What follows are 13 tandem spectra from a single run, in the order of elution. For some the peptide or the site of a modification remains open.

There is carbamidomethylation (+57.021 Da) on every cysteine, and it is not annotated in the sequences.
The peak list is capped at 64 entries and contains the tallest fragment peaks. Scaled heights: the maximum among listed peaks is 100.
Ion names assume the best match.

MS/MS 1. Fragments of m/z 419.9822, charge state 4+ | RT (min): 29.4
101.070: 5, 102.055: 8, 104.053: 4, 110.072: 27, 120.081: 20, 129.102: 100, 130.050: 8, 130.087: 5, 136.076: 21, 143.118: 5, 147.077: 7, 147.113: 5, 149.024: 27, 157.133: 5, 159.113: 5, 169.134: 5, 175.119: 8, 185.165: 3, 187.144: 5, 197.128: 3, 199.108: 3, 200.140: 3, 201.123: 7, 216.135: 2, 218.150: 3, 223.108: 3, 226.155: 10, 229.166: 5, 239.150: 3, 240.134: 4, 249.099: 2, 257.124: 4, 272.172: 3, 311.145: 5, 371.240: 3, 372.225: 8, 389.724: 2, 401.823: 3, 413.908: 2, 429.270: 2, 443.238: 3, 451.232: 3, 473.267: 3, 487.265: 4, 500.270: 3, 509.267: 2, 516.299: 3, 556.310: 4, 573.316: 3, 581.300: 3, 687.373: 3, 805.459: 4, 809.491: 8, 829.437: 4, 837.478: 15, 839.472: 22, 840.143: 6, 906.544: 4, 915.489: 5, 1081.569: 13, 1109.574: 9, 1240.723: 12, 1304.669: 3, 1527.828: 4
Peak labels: 147.077 y1 | 372.225 y3 | 687.373 b6 | 915.489 b8 | 1109.574 b10 | 130.050 y1-NH3 | 487.265 y9-NH3²⁺ | 101.070 immonium Q | 110.072 immonium H
Top candidate: RKISSDLDGHPVPKQ - medium, 70%; else none of these - very low, 30%

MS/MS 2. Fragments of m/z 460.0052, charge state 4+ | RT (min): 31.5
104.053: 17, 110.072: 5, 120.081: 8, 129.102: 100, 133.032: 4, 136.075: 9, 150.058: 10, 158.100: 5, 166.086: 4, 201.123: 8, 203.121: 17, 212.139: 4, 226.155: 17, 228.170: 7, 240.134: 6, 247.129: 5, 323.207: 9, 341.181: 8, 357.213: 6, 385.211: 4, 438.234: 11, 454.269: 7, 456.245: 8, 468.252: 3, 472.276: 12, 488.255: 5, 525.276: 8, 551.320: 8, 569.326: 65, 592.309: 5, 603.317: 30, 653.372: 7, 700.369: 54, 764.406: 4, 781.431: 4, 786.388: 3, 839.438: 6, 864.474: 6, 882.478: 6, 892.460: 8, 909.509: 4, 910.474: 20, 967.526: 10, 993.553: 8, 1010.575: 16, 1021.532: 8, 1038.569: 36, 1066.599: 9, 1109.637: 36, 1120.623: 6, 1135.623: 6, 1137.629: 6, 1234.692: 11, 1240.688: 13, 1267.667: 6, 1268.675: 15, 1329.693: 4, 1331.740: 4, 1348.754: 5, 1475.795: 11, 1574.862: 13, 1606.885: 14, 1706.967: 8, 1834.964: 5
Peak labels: 150.058 y1 | 603.317 y5 | 700.369 y6 | 228.170 b2 | 357.213 b3 | 1066.599 b11 | 1137.629 b12 | 569.326 b12²⁺ | 1234.692 b13 | 1331.740 b14 | 1574.862 b16 | 488.255 y4-H2O | 1109.637 a12 | 323.207 PPK internal | 341.181 PKD internal | 438.234 PPKD internal | 454.269 PKDL internal | 551.320 PPKDL internal | 104.053 immonium M
Top candidate: VKEQKGKGPGGAPPKDLM - fairly high, 90%
PTMs: none; Explained intensity: 40%; Cleavages seen: 8 of 17; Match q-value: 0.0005; Protein: Gastrokine-1 (Gkn1, Q9CR36); Stretches of unproven order: V1-K2, Q4-G11, K15-D16

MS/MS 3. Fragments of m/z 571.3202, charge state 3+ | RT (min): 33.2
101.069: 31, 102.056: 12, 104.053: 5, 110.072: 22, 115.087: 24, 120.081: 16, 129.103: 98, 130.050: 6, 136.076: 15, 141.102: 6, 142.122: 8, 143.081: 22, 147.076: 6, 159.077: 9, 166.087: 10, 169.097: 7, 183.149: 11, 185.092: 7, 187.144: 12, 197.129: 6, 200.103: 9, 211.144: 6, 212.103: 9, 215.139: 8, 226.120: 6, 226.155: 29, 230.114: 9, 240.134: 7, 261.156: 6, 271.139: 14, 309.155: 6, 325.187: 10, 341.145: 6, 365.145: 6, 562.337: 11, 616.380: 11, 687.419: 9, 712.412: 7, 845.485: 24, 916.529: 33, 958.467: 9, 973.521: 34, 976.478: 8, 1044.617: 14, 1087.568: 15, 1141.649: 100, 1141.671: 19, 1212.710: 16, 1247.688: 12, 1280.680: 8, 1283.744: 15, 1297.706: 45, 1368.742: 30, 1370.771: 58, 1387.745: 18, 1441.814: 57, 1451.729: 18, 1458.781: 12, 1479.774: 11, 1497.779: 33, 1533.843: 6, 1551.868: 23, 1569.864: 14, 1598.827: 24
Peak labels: 616.380 y6 | 687.419 y7 | 845.485 y9 | 916.529 y10 | 1044.617 y11 | 1141.671 y12 | 1212.710 y13 | 1283.744 y14 | 1370.771 y15 | 1441.814 y16 | 1569.864 y17 | 143.081 b2 | 271.139 b3 | 562.337 y12-H2O²⁺ | 712.412 y16-H2O²⁺ | 1551.868 y17-H2O | 115.087 a2 | 212.103 ASA-H2O internal | 230.114 ASA internal | 240.134 AAP internal
Top candidate: AAQASAAPKAGTATGRIVA - high, 99%
PTMs: none; Explained intensity: 34%; Cleavages seen: 11 of 18; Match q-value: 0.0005; Protein: ATP synthase F(1) complex catalytic subunit beta, mitochondrial (Atp5f1b, P56480); Stretches of unproven order: G11-T12, T14-A19

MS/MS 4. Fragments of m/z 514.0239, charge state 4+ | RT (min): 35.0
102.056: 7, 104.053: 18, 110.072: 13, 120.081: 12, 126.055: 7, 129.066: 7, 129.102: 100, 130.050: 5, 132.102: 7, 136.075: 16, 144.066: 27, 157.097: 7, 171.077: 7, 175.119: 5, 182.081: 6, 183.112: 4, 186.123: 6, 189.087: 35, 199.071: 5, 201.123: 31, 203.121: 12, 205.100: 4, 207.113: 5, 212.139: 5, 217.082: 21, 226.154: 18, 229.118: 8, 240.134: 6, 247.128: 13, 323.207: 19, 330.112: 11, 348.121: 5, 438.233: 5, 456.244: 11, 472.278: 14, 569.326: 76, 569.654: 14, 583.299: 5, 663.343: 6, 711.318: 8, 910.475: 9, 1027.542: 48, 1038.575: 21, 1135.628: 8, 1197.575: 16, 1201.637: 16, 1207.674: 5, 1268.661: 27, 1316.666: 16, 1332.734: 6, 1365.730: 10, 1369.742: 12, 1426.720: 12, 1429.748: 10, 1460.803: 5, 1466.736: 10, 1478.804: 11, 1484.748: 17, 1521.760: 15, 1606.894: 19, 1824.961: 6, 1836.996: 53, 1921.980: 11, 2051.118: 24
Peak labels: 132.102 y1 | 247.128 y2 | 472.278 y4 | 569.326 y5 | 1478.804 y15 | 1606.894 y16 | 1836.996 y18 | 217.082 b2 | 348.121 b3 | 1484.748 b15 | 1921.980 b19 | 229.118 y2-H2O | 1332.734 y14-NH3 | 199.071 b2-H2O | 330.112 b3-H2O | 1466.736 b15-H2O | 189.087 a2 | 323.207 PPK internal | 438.233 PPKD internal | 102.056 immonium E | 104.053 immonium M
Top candidate: DTMVKEQKGKGPGGAPPKDL - fairly high, 90%
PTMs: none; Explained intensity: 38%; Cleavages seen: 8 of 19; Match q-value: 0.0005; Protein: Gastrokine-1 (Gkn1, Q9CR36); Stretches of unproven order: D1-T2, E6-A15, P17-K18

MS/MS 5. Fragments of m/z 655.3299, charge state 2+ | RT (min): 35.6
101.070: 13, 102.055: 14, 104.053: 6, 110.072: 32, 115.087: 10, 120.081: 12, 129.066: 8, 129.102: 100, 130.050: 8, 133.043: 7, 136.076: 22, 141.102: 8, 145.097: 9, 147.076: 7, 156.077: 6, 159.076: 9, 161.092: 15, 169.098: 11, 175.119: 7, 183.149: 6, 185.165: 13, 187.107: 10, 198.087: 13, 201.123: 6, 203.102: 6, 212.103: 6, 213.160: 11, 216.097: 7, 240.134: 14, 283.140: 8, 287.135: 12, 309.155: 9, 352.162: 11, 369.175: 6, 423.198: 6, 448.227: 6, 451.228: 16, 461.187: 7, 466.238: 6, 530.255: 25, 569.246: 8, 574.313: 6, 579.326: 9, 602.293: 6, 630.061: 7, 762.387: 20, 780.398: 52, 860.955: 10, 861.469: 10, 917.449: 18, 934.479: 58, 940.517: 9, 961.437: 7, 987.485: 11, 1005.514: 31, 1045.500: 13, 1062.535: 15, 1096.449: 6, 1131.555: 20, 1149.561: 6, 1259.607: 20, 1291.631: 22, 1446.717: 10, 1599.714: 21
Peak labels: 161.092 y2 | 530.255 y7 | 466.238 b5 | 579.326 b6 | 780.398 b8 | 934.479 b10 | 1005.514 b11 | 1062.535 b12 | 1149.561 b13 | 287.135 y4-H2O | 448.227 b5-H2O | 762.387 b8-H2O | 917.449 b10-NH3 | 1045.500 b12-NH3 | 1131.555 b13-H2O | 602.293 b14-NH3²⁺ | 198.087 AGS-H2O internal | 216.097 AGS internal | 283.140 PGAG internal | 110.072 immonium H
Top candidate: LGAHSLSNPGAGSAA - high, 99%
PTMs: none; Explained intensity: 41%; Cleavages seen: 7 of 14; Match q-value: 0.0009; Protein: Chymotrypsin-like elastase family member 2A (Cela2a, P05208); Stretches of unproven order: L1-S5, S7-N8, P9-G10

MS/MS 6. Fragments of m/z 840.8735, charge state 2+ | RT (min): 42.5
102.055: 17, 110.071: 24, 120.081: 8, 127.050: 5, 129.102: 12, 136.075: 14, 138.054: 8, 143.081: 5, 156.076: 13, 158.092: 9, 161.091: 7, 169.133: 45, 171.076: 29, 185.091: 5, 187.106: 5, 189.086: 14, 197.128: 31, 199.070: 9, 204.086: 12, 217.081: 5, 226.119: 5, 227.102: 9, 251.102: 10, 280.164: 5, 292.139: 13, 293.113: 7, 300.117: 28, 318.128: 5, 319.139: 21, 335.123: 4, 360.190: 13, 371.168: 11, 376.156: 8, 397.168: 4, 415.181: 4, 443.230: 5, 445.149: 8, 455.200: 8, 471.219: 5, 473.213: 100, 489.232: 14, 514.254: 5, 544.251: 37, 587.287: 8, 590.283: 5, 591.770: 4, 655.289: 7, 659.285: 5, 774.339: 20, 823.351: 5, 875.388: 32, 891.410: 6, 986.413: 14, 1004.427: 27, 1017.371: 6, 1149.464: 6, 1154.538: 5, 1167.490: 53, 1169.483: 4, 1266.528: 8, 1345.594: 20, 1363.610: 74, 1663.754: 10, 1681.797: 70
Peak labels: 319.139 y2 | 376.156 y3 | 473.213 y4 | 544.251 y5 | 774.339 y7 | 875.388 y8 | 1004.427 y9 | 1167.490 y10 | 1363.610 y12 | 189.086 b2 | 318.128 b3 | 415.181 b4 | 514.254 b5 | 455.200 y4-H2O | 986.413 y9-H2O | 1345.594 y12-H2O | 171.076 b2-H2O | 300.117 b3-H2O | 397.168 b4-H2O | 161.091 a2 | 169.133 PV-CO internal | 197.128 PV internal | 199.070 SE-H2O internal | 217.081 SE internal | 226.119 APG internal | 227.102 EP internal | 292.139 PGH internal | 293.113 YE internal | 360.190 PVY internal | 489.232 EPVY internal | 590.283 PVYET internal | 102.055 immonium E | 110.071 immonium H | 136.075 immonium Y
Top candidate: TSEPVYETTEAPGHY - high, 99%
PTMs: none; Explained intensity: 72%; Cleavages seen: 11 of 14; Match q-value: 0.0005; Protein: Src substrate cortactin (Cttn, Q60598); Stretches of unproven order: T1-S2, T9-E10, H14-Y15

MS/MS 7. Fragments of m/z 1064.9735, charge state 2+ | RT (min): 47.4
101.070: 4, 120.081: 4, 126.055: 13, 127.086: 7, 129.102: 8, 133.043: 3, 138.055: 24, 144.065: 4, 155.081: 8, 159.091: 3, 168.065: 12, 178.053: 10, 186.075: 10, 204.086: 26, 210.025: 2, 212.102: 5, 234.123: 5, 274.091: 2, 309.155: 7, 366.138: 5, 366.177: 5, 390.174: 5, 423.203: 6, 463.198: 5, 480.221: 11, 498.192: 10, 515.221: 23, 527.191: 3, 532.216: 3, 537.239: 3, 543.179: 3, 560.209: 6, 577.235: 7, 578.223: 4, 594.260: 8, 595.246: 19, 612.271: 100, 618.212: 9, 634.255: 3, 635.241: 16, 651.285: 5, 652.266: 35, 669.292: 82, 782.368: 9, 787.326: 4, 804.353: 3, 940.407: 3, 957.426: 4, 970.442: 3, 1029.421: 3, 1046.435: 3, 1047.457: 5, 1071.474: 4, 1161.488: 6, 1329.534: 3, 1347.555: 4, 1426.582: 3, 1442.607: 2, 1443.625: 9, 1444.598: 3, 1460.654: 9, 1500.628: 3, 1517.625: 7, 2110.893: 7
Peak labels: 515.221 y5 | 612.271 y6 | 669.292 y7 | 782.368 y8 | 390.174 b3 | 804.353 b7 | 1161.488 b10 | 1347.555 b11 | 1460.654 b12 | 970.442 b17²⁺ | 498.192 y5-NH3 | 595.246 y6-NH3 | 652.266 y7-NH3 | 787.326 b7-NH3 | 1029.421 b9-NH3 | 1329.534 b11-H2O | 1443.625 b12-NH3 | 1500.628 b13-NH3 | 234.123 a2 | 127.086 GP-CO internal | 155.081 GP internal | 212.102 PN internal | 309.155 PPN internal | 366.177 GPPN internal | 537.239 PPNNN internal | 101.070 immonium Q | 120.081 immonium F | 159.091 immonium W
Top candidate: NFQNGKDQNDWIGPPNNNG - fairly high, 90%
PTMs: none; Explained intensity: 60%; Cleavages seen: 8 of 18; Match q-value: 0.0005; Stretches of unproven order: N1-Q3, N4-D7, Q8-D10, P15-N17, N18-G19

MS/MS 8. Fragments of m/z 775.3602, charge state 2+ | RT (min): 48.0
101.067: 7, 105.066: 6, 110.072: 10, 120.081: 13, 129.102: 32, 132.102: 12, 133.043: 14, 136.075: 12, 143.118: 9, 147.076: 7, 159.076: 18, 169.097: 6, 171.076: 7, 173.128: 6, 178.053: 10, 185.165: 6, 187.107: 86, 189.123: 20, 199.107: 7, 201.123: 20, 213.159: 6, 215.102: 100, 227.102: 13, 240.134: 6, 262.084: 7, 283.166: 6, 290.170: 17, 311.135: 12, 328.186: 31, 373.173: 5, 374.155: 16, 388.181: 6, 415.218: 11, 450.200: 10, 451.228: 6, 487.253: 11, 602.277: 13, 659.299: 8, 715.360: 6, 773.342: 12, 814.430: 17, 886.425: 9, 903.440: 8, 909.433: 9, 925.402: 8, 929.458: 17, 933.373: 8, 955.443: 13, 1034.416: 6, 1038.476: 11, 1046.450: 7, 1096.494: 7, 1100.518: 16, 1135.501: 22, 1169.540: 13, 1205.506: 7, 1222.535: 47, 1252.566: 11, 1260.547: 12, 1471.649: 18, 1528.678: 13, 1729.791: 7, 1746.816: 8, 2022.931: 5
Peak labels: 132.102 y1 | 189.123 y2 | 290.170 y3 | 450.200 y4 | 1135.501 y11 | 1222.535 y12 | 215.102 b2 | 328.186 b3 | 415.218 b4 | 715.360 b7 | 814.430 b8 | 929.458 b9 | 1100.518 b11 | 1260.547 b12 | 1205.506 y12-NH3 | 187.107 a2 | 159.076 TG internal | 173.128 IS-CO internal | 185.165 VI-CO internal | 201.123 IS internal | 213.159 VI internal | 262.084 CT internal | 373.173 ISGD internal | 388.181 SGDK internal | 133.043 immonium C(cam)
Top candidate: DVISGDKVDGNCTGL - medium, 80%; else DVISGDKVDGNCTGI - very low, 20%
Mass alone cannot separate the I and L versions.

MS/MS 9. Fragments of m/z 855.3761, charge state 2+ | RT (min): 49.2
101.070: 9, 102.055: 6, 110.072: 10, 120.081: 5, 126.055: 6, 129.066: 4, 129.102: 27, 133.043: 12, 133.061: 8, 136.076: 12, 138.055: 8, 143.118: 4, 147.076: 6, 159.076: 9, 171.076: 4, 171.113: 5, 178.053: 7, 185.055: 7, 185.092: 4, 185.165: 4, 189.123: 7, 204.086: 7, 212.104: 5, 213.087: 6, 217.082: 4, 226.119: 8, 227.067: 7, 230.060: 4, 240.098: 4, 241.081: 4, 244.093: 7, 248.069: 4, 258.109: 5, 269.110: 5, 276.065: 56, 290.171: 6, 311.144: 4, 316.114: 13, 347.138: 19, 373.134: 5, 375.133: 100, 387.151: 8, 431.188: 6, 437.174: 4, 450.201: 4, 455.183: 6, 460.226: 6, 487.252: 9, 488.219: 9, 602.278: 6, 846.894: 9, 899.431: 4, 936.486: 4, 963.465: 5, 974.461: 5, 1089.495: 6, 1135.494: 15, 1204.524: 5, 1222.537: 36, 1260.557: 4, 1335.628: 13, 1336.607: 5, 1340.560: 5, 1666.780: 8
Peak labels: 189.123 y2 | 290.171 y3 | 450.201 y4 | 963.465 y9 | 1135.494 y11 | 1222.537 y12 | 1335.628 y13 | 276.065 b2 | 375.133 b3 | 488.219 b4 | 974.461 b9 | 1089.495 b10 | 1260.557 b12 | 171.113 y2-H2O | 1204.524 y12-H2O | 133.043 a1 | 248.069 a2 | 347.138 a3 | 460.226 a4 | 159.076 TG internal
Top candidate: CDVISGDKVDGNCTGL - medium, 80%; else CDVISGDKVDGNCTGI - very low, 20%
Mass alone cannot separate the I and L versions.

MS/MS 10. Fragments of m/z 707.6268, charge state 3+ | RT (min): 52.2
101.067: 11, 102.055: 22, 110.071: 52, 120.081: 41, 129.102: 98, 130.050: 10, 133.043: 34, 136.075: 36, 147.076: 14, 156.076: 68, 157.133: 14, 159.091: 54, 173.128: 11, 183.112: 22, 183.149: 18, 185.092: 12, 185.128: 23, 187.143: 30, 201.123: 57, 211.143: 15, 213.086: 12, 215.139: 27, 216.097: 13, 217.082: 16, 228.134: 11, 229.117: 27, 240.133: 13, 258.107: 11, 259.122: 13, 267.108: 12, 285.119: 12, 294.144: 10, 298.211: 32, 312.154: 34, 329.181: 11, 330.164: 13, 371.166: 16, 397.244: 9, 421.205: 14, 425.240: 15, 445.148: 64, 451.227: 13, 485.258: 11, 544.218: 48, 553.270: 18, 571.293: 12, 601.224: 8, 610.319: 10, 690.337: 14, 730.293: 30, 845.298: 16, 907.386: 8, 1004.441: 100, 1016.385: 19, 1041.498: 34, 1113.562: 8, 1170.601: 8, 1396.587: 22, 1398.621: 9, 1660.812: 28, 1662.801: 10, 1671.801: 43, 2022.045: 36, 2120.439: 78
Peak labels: 156.076 y1 | 285.119 y2 | 445.148 y3 | 544.218 y4 | 730.293 y5 | 1016.385 y8 | 229.117 b2 | 330.164 b3 | 267.108 y2-H2O | 312.154 b3-H2O | 425.240 b4-H2O | 610.319 b6-H2O | 102.055 a1 | 201.123 a2 | 329.181 TIN internal | 110.071 immonium H | 133.043 immonium C(cam) | 159.091 immonium W
Top candidate: EVTINADTTCGNDWVCEH - fairly high, 90%
PTMs: only the fixed ones; Explained intensity: 36%; Cleavages seen: 8 of 17; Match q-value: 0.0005; Stretches of unproven order: E1-V2, I4-C10, G11-D13

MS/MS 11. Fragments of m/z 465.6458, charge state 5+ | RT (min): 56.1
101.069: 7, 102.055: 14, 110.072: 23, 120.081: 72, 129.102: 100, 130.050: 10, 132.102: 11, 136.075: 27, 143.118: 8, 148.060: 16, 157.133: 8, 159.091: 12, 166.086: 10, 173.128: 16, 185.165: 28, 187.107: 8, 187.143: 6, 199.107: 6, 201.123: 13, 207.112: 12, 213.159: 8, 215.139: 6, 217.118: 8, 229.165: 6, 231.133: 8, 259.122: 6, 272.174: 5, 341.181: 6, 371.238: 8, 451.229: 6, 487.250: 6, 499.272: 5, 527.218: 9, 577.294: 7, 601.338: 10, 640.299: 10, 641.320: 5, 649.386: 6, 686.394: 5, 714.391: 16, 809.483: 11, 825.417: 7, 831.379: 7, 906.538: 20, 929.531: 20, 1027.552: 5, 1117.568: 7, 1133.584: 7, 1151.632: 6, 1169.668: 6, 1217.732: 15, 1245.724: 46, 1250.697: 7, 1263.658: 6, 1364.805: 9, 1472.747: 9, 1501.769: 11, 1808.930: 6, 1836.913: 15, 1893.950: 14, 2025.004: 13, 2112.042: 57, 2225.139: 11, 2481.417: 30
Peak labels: 148.060 y1 | 527.218 y6 | 640.299 y7 | 825.417 y9 | 577.294 y12²⁺ | 2025.004 y20 | 2112.042 y21 | 2225.139 y22 | 213.159 b2 | 130.050 y1-H2O | 1263.658 y13-H2O | 185.165 a2 | 102.055 immonium E | 110.072 immonium H | 159.091 immonium W
Top candidate: VLSGEDKSNIKAAWGKIGGHGAE - fairly high, 90%
PTMs: none; Explained intensity: 26%; Cleavages seen: 8 of 22; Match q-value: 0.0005; Stretches of unproven order: G4-K11, A12-W14, G15-K16, G18-A22

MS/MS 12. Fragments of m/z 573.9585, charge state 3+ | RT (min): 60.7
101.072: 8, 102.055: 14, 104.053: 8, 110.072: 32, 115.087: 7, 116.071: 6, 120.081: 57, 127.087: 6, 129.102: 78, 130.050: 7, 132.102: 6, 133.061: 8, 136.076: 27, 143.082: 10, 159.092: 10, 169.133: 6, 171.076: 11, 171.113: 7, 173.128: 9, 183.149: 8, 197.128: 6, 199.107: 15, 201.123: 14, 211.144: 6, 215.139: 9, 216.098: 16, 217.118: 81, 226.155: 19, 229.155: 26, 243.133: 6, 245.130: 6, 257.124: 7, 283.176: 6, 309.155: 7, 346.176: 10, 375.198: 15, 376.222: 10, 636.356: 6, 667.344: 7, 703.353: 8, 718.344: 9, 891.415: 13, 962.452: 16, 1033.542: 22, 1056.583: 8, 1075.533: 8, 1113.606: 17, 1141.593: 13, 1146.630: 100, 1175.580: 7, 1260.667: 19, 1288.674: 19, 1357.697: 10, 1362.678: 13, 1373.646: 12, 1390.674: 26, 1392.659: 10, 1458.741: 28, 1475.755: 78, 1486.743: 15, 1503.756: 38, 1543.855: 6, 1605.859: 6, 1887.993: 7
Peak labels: 217.118 y2 | 703.353 y6 | 891.415 y8 | 962.452 y9 | 1075.533 y10 | 1357.697 y13 | 216.098 b2 | 1390.674 b13 | 1503.756 b14 | 102.055 y1-H2O | 199.107 y2-H2O | 1373.646 b13-NH3 | 1486.743 b14-NH3 | 1362.678 a13 | 1475.755 a14 | 283.176 GPK internal | 104.053 immonium M | 120.081 immonium F
Top candidate: NTFGPKIAGMCRGIPT - high, 99%
PTMs: only the fixed ones; Explained intensity: 39%; Cleavages seen: 8 of 15; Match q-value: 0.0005; Protein: Gastrokine-1 (Gkn1, Q9CR36); Stretches of unproven order: N1-T2, G4-K6, G9-M10, C11-G13, P15-T16

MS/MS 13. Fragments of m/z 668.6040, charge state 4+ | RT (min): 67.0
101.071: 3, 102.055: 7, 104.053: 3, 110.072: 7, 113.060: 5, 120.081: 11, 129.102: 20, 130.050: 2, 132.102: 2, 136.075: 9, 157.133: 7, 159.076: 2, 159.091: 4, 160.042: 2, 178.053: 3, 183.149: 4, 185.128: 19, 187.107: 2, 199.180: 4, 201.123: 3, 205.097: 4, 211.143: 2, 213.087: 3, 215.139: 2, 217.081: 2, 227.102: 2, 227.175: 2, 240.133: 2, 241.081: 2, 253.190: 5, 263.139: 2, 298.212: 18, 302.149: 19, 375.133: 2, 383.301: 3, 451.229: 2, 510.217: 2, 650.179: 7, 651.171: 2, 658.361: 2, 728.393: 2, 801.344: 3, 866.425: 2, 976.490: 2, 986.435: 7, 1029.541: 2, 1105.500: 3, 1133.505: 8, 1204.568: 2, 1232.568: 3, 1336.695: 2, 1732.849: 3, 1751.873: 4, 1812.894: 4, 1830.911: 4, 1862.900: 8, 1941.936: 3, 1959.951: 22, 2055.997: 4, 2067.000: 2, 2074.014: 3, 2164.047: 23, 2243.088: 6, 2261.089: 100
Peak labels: 205.097 y1 | 302.149 y2 | 658.361 y5 | 1029.541 y8 | 1751.873 y15 | 976.490 y17²⁺ | 2067.000 y18 | 2164.047 y19 | 2261.089 y20 | 185.128 b2 | 298.212 b3 | 1862.900 y16-H2O | 2243.088 y20-H2O | 157.133 a2 | 183.149 LP-CO internal | 199.180 LL-CO internal | 211.143 LP internal | 213.087 PD internal | 227.102 EP internal | 227.175 LL internal | 510.217 PPDAE internal | 101.071 immonium Q | 102.055 immonium E | 110.072 immonium H | 120.081 immonium F | 159.091 immonium W
Top candidate: LALLPPDAEGPHGQFVQDKKVEPW - fairly high, 90%
PTMs: none; Explained intensity: 63%; Cleavages seen: 11 of 23; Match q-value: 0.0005; Protein: Carbonyl reductase [NADPH] 1 (Cbr1, P48758); Stretches of unproven order: L1-A2, A8-E9, G10-V16, Q17-K19, K20-E22

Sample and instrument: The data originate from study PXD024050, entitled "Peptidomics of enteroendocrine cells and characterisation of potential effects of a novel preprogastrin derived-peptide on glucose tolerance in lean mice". Species: Mus musculus. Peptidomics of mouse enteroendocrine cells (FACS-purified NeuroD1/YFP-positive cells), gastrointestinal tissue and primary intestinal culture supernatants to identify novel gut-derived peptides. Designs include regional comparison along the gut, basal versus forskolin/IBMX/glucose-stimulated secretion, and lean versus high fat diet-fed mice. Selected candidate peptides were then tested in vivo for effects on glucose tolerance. The peptides under study were measured in the absence of a protease digestion step. Data acquired on Q Exactive.